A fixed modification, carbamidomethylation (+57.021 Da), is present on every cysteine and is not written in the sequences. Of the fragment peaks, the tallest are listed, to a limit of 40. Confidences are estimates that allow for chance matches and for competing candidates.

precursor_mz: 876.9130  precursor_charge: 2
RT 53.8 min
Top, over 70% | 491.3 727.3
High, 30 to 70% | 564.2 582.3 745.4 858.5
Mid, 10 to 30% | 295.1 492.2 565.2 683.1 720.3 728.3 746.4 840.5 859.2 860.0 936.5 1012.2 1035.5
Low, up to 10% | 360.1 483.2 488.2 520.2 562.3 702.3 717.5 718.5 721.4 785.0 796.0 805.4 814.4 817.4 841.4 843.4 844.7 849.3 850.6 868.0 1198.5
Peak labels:
mz,ion
720.3,y_6
849.3,y_7 +E
936.5,y_8 +S
1035.5,y_9 +V
1198.5,y_10 +Y
817.4,b_6
702.3,y_6-H2O
868.0,precursor-H2O++
721.4,y_6 iso1
Proposed peptides:
* YVEYYVSEEETTLK	90%
PTMs: none; Monoisotopic mass: 1751.8142 Da; Precursor mass error: -1.5 ppm; Share of listed intensity explained: 12%; Bonds covered: 5 of 13; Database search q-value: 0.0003; Residues whose order the peaks leave open: Y1-Y4, E9-K14

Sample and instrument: The protease used was trypsin. Fragmented using CID. MS2 resolution: low (0.5 m/z tolerance).